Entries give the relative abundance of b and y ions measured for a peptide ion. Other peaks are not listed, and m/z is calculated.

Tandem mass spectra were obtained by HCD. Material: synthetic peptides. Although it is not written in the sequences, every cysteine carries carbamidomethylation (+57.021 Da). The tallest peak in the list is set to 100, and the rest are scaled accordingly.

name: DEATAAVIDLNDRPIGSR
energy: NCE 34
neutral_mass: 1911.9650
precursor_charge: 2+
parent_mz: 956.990
mz: [175.119, 245.077, 262.151, 316.114, 319.172, 417.162, 488.199, 514.286, 529.309, 559.236, 571.799, 628.341, 658.304, 677.875, 685.410, 713.394, 748.913, 771.388, 799.436, 800.437, 834.955, 886.415, 899.476, 1027.564, 1142.591, 1228.569, 1255.675, 1354.744, 1384.670, 1425.781, 1496.818, 1738.861]
h: [17, 16, 2, 9, 5, 8, 9, 100, 34, 24, 5, 5, 15, 5, 43, 5, 5, 4, 4, 2, 25, 3, 58, 15, 4, 4, 5, 2, 10, 2, 2, 3]
annotation: ["y1", "b2", "y2", "b3", "y3", "b4", "b5", "y9^2", "y5", "b6", "y10^2", "y11^2", "b7", "y12^2", "y6", "y13^2", "y14^2", "b8", "y15^2", "y7", "y16^2", "b9", "y17^2", "y9", "y10", "b12", "y11", "y12", "b13", "y13", "y14", "b17"]

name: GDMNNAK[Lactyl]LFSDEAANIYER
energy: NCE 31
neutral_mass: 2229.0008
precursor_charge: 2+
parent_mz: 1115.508
mz: [175.119, 304.162, 418.139, 467.225, 532.182, 532.247, 580.309, 603.219, 694.352, 714.344, 765.389, 803.335, 814.402, 836.426, 906.942, 916.419, 965.469, 1028.452, 1063.488, 1080.496, 1167.528, 1314.596, 1427.680, 1627.796]
h: [48, 24, 2, 36, 20, 13, 4, 10, 11, 2, 8, 13, 3, 14, 7, 20, 19, 9, 15, 18, 36, 100, 67, 32]
annotation: ["y1", "y2", "b4", "y3", "b5", "b9^2", "y4", "b6", "y5", "y12^2", "y6", "b7", "y13^2", "y7", "y15^2", "b8", "y8", "b18^2", "b9", "y9", "y10", "y11", "y12", "y13"]

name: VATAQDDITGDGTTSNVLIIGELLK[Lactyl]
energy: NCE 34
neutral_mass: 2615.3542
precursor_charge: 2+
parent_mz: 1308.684
mz: [171.113, 272.160, 631.366, 744.450, 857.534, 970.618, 1529.879]
h: [30, 26, 100, 67, 35, 45, 40]
annotation: ["b2", "b3", "y5", "y6", "y7", "y8", "y14"]

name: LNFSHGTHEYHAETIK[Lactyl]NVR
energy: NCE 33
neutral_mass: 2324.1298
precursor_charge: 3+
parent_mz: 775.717
mz: [175.119, 228.134, 274.187, 375.203, 388.230, 447.714, 462.235, 512.236, 570.312, 588.346, 593.767, 599.294, 651.844, 656.315, 662.297, 697.815, 701.430, 716.365, 757.363, 762.337, 784.894, 802.478, 812.861, 835.418, 863.929, 894.422, 931.521, 932.458, 975.974, 1002.558, 1023.464, 1026.482, 1049.509, 1106.530, 1139.617, 1186.528, 1302.680, 1431.723, 1568.782]
h: [13, 51, 4, 10, 7, 5, 3, 9, 28, 17, 4, 3, 9, 4, 16, 5, 14, 3, 3, 6, 12, 35, 5, 8, 39, 7, 59, 20, 29, 100, 18, 2, 20, 7, 31, 20, 22, 9, 3]
annotation: ["y1", "b2", "y2", "b3", "y3", "b8^2", "b4", "b9^2", "y9^2", "y4", "b10^2", "b5", "y10^2", "b6", "b11^2", "b12^2", "y5", "y11^2", "b7", "b13^2", "y12^2", "y6", "b14^2", "y13^2", "y14^2", "b8", "y7", "y15^2", "y16^2", "y8", "b9", "b17^2", "y17^2", "y18^2", "y9", "b10", "y10", "y11", "y12"]

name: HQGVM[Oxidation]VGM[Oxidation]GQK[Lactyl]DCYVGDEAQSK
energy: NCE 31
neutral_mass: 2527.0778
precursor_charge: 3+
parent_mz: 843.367
mz: [147.113, 234.145, 266.125, 285.129, 323.146, 334.663, 362.203, 363.174, 417.204, 422.215, 433.241, 436.691, 465.202, 562.283, 569.250, 668.318, 677.310, 725.340, 734.332, 736.322, 833.400, 872.375, 929.397, 983.908, 996.463, 1057.455]
h: [15, 42, 22, 4, 8, 2, 4, 16, 5, 13, 10, 17, 5, 8, 30, 31, 14, 25, 100, 2, 44, 16, 4, 3, 23, 12]
annotation: ["y1", "y2", "b2", "b5^2", "b3", "b6^2", "y3", "b7^2", "y8^2", "b4", "y4", "b8^2", "b9^2", "y5", "b5", "b6", "y6", "b7", "y7", "y12^2", "y8", "b8", "b9", "b17^2", "y9", "b10"]

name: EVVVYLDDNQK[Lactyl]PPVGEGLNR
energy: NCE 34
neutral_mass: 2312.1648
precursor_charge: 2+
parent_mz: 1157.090
mz: [175.119, 229.118, 289.162, 328.187, 427.255, 459.267, 588.310, 590.318, 645.331, 703.403, 841.453, 938.505, 1138.621, 1175.558, 1266.680, 1380.723, 1495.750, 1610.777, 1723.861, 1725.869, 1886.924]
h: [7, 17, 2, 21, 10, 13, 3, 4, 18, 2, 8, 100, 13, 2, 3, 6, 8, 11, 4, 2, 4]
annotation: ["y1", "b2", "y2", "b3", "b4", "y4", "y5", "b5", "y6", "b6", "y8", "y9", "y10", "b10", "y11", "y12", "y13", "y14", "y15", "b15", "y16"]

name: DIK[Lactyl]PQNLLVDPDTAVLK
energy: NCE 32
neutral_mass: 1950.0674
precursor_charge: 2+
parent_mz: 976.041
mz: [147.113, 229.118, 260.197, 359.265, 429.234, 430.302, 526.287, 531.350, 646.377, 653.356, 654.346, 743.430, 761.393, 761.927, 858.457, 861.985, 881.473, 957.525, 994.557, 1070.609, 1297.736, 1425.795, 1522.848]
h: [12, 9, 11, 6, 33, 1, 4, 16, 2, 7, 10, 100, 5, 12, 36, 5, 1, 42, 2, 24, 14, 1, 36]
annotation: ["y1", "b2", "y2", "y3", "b3", "y4", "b4", "y5", "y6", "b11^2", "b5", "y7", "b13^2", "y14^2", "y8", "y15^2", "b7", "y9", "b8", "y10", "y12", "y13", "y14"]

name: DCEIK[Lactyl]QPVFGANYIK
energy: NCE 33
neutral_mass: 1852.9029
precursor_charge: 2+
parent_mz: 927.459
mz: [147.113, 260.197, 423.260, 537.303, 608.340, 665.362, 789.930, 812.430, 911.499, 1008.551, 1136.610, 1336.726, 1449.810, 1578.853]
h: [9, 4, 4, 12, 4, 20, 1, 25, 5, 100, 12, 26, 3, 2]
annotation: ["y1", "y2", "y3", "y4", "y5", "y6", "y13^2", "y7", "y8", "y9", "y10", "y11", "y12", "y13"]

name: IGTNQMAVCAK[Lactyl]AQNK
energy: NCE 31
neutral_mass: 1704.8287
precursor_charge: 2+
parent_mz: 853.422
mz: [147.113, 171.113, 261.156, 272.160, 386.203, 389.214, 460.251, 514.262, 623.800, 645.302, 660.367, 716.340, 731.405, 780.369, 796.880, 1046.476, 1192.581, 1592.752]
h: [32, 30, 67, 21, 33, 35, 100, 34, 9, 27, 53, 13, 69, 2, 5, 2, 2, 2]
annotation: ["y1", "b2", "y2", "b3", "b4", "y3", "y4", "b5", "b11^2", "b6", "y5", "b7", "y6", "b14^2", "y14^2", "b10", "y10", "y14"]

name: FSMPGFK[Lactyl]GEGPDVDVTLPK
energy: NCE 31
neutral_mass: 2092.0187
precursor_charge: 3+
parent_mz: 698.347
mz: [147.113, 244.166, 357.250, 492.274, 520.785, 557.366, 604.276, 613.817, 667.291, 672.393, 713.875, 771.461, 787.409, 815.920, 818.372, 864.446, 886.488, 924.428, 925.438, 983.541, 1040.562, 1053.471, 1169.605, 1226.626]
h: [22, 100, 10, 38, 7, 11, 5, 12, 5, 66, 1, 29, 3, 10, 2, 35, 18, 6, 1, 39, 25, 11, 2, 17]
annotation: ["y1", "y2", "y3", "y9^2", "y10^2", "y5", "b11^2", "y12^2", "b6", "y6", "y13^2", "y7", "y14^2", "y15^2", "b15^2", "y16^2", "y8", "b8", "b17^2", "y9", "y10", "b9", "y11", "y12"]

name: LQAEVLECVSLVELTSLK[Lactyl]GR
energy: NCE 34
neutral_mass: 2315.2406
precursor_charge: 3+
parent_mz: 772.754
mz: [175.119, 232.140, 242.150, 313.187, 432.257, 442.230, 541.298, 545.341, 632.373, 654.382, 733.420, 783.425, 846.504, 975.547, 1074.615, 1187.699, 1274.731]
h: [18, 28, 35, 10, 33, 11, 21, 32, 59, 17, 100, 17, 56, 84, 49, 12, 26]
annotation: ["y1", "y2", "b2", "b3", "y3", "b4", "b5", "y4", "y5", "b6", "y6", "b7", "y7", "y8", "y9", "y10", "y11"]